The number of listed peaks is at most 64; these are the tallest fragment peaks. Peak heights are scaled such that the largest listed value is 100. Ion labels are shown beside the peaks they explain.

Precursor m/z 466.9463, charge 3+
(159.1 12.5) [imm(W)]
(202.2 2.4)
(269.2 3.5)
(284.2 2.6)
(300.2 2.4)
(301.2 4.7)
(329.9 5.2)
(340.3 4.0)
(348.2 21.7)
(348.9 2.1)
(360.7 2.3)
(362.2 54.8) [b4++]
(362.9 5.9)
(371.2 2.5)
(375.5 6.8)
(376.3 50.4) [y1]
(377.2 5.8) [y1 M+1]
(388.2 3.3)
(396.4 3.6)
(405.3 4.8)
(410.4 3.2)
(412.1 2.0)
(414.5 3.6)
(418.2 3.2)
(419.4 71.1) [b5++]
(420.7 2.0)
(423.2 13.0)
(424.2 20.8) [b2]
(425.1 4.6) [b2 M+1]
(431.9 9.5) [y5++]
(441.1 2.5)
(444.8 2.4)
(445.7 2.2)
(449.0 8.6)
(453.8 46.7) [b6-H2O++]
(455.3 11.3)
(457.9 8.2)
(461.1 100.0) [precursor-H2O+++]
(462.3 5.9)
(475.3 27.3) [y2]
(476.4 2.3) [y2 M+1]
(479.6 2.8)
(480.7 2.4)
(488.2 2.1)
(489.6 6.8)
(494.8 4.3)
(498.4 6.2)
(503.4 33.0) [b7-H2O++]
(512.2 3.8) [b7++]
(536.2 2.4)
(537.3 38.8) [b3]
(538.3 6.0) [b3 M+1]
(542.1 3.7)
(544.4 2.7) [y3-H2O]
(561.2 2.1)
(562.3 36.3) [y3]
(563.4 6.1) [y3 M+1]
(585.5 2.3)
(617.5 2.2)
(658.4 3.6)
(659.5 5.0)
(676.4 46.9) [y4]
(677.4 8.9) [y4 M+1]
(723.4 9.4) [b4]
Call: [TMT6plex]-GHLWNSVK[TMT6plex] [0.99]
Chemical formula: C59[13C]8H105N15[15N]2O15; Precursor mass error: -1.0 ppm; Share of listed intensity explained: 76%; Bond coverage: 6 of 7; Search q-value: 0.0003; From protein: Pyrophosphate:fructose 6-phosphate phosphotransferase (PAPYR_7759, A0ABQ8UHM6); Protein's organism: Paratrimastix pyriformis; Observed mass: 1397.817 Da; Order not fixed by the main ion series: G1-H2

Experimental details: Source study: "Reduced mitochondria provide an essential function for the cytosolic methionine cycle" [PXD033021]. Species sampled: Paratrimastix pyriformis. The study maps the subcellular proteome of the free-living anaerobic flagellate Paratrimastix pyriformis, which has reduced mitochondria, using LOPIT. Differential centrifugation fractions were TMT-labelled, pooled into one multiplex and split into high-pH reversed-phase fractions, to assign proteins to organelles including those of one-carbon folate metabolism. Experimental condition: material: cells; tmt channels: differential centrifugation subcellular fractions (LOPIT). The proteins had been digested by trypsin. How were the spectra acquired? On Orbitrap Fusion, using CID. Fragment tolerance: 0.5 m/z.